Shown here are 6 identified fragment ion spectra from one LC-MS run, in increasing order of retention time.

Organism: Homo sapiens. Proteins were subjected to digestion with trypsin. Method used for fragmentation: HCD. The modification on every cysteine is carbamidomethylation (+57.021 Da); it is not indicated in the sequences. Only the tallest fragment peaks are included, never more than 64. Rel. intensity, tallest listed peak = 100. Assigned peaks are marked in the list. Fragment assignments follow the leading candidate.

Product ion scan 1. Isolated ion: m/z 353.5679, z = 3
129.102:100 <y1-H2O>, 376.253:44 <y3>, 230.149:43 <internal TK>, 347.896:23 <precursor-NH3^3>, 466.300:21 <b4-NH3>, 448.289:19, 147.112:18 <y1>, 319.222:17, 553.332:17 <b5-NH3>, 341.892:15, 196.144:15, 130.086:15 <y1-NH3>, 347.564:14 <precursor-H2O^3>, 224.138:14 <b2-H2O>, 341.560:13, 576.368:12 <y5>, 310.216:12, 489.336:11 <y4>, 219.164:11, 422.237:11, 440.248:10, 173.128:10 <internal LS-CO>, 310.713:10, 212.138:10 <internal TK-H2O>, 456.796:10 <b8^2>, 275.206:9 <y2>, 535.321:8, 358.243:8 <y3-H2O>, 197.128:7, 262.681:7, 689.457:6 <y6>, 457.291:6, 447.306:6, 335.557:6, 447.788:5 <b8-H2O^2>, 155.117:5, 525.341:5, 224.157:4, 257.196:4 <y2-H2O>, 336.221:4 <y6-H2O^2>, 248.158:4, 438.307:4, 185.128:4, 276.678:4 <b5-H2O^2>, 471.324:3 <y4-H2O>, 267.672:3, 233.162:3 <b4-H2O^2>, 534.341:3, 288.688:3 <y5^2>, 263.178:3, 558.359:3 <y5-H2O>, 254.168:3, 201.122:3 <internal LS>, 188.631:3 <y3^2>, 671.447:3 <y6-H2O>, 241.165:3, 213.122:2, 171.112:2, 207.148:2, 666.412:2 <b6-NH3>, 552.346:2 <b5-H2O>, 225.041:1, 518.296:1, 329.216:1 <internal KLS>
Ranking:
#1 QLKLSITKK	0.99
Elemental formula: C48H91N13O13; Precursor error: -3.8 ppm; Matched intensity: 66%; Cleavages seen: 6 of 8; Protein: Anamorsin (CIAPIN1, Q6FI81); Order not fixed by the main ion series: Q1-K3

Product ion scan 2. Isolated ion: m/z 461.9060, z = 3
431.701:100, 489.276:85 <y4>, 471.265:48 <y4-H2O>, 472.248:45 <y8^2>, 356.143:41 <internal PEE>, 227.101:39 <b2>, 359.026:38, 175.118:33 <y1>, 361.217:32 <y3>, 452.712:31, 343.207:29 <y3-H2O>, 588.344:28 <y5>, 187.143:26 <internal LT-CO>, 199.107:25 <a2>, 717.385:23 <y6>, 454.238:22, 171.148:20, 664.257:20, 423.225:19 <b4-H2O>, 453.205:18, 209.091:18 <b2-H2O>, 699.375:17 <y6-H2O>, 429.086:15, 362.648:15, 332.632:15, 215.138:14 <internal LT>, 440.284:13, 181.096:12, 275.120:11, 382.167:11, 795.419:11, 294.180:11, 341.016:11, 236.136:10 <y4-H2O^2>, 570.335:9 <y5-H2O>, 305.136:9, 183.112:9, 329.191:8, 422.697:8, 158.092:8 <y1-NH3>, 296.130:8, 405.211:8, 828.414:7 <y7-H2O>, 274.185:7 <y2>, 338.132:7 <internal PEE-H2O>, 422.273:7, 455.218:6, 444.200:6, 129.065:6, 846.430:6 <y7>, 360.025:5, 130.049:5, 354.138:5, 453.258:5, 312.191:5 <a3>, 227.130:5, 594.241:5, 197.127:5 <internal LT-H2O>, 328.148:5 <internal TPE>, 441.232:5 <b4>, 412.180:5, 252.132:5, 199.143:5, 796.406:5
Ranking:
#1 EPLTPEEVQSVR	0.99
Elemental formula: C59H98N16O22; Precursor error: -5.8 ppm; Matched intensity: 55%; Cleavages seen: 9 of 11; Protein: Anamorsin (CIAPIN1, Q6FI81); Order not fixed by the main ion series: E1-P2, L3-T4

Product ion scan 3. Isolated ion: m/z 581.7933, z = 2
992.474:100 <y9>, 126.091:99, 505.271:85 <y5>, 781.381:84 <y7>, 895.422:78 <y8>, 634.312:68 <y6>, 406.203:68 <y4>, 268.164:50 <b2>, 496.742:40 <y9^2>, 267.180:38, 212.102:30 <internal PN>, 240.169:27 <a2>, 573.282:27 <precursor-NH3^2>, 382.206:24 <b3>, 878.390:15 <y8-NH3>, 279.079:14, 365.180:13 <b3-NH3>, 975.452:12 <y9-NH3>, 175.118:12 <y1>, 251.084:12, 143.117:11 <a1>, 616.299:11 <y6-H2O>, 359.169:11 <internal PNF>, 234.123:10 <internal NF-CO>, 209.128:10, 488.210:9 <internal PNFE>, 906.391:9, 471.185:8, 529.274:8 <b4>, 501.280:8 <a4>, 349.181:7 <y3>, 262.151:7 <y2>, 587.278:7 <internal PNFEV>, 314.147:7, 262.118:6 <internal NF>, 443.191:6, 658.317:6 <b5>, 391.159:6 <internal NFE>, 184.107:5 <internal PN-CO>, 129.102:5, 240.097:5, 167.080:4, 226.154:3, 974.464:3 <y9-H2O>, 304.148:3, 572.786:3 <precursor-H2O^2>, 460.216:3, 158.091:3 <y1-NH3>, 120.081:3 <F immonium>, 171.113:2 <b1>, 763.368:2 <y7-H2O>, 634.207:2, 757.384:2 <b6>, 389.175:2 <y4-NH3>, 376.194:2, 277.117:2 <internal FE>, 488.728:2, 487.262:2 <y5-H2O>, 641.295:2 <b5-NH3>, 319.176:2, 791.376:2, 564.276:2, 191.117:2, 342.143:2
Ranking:
#1 (ac)-KPNFEVGSSR	0.98
Elemental formula: C50H79N15O17; Precursor error: -5.0 ppm; Matched intensity: 78%; Cleavages seen: 9 of 9; Protein: Anamorsin (CIAPIN1, Q6FI81); Order not fixed by the main ion series: none

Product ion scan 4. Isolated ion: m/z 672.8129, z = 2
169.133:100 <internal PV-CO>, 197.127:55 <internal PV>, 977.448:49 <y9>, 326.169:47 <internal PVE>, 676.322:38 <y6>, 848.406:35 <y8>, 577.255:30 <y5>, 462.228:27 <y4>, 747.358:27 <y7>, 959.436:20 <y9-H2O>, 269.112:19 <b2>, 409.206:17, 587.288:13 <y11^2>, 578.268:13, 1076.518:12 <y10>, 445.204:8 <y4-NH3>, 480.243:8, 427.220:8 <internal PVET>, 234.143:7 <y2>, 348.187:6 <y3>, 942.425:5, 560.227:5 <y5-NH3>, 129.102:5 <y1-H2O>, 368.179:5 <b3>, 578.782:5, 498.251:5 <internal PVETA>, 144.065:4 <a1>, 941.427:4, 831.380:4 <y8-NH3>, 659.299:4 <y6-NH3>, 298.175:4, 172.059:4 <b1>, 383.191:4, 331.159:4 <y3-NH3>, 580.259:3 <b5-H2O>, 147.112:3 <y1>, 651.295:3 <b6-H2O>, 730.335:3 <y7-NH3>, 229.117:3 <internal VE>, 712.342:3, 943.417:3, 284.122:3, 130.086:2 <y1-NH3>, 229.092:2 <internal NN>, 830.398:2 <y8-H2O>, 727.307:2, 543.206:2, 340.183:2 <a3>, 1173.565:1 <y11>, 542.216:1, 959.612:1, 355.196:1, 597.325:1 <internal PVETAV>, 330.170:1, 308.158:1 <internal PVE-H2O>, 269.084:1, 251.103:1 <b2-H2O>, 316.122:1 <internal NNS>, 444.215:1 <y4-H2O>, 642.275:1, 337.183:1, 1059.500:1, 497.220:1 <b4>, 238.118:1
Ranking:
#1 (ac)-EPVETAVDNNSK	0.99
Elemental formula: C55H89N15O24; Precursor error: -6.9 ppm; Matched intensity: 87%; Cleavages seen: 11 of 11; Protein: Anamorsin (CIAPIN1, Q6FI81); Order not fixed by the main ion series: none

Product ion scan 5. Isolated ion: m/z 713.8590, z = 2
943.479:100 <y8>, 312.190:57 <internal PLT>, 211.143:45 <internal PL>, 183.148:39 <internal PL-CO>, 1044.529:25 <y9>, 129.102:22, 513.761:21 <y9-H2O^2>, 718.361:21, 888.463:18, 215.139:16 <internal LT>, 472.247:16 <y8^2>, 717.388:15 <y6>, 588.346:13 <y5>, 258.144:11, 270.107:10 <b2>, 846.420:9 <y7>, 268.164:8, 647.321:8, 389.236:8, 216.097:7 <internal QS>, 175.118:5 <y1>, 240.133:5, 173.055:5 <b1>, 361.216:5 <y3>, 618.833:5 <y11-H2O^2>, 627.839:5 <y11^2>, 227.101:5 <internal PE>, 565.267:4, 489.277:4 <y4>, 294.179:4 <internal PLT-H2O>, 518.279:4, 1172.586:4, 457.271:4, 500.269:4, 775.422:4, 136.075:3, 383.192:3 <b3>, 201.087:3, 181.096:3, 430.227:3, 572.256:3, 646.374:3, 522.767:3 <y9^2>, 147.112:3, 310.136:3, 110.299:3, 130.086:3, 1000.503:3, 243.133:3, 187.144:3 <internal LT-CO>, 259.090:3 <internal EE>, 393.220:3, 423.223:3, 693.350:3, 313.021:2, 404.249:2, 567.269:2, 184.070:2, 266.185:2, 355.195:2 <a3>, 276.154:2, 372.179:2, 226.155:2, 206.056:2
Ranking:
#1 (carb)-EPLTPEEVQSVR	0.99
Elemental formula: C60H99N17O23; Precursor error: -4.6 ppm; Matched intensity: 69%; Cleavages seen: 10 of 11; Protein: Anamorsin (CIAPIN1, Q6FI81); Order not fixed by the main ion series: S10-V11

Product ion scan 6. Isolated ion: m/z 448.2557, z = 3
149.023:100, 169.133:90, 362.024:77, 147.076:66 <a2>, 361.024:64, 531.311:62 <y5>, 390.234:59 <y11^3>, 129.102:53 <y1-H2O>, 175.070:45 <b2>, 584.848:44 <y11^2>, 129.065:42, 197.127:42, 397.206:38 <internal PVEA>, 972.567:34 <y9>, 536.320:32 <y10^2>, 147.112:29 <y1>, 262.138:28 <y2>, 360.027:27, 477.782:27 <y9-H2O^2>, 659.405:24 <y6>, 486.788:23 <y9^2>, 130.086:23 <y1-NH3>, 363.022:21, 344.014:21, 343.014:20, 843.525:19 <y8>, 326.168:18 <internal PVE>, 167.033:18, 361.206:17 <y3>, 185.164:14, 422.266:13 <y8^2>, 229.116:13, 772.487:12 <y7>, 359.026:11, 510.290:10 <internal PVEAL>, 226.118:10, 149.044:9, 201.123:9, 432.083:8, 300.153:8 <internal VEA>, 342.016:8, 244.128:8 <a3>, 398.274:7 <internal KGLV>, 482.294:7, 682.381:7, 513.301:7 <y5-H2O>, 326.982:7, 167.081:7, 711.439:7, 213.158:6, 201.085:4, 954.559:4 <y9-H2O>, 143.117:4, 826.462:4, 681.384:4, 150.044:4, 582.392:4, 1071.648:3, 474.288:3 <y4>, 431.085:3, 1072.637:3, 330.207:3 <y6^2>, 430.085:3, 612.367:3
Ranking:
#1 SSPVEALKGLVDK	0.99
Elemental formula: C59H103N15O20; Precursor error: -3.8 ppm; Matched intensity: 51%; Cleavages seen: 11 of 12; Protein: Anamorsin (CIAPIN1, Q6FI81); Order not fixed by the main ion series: none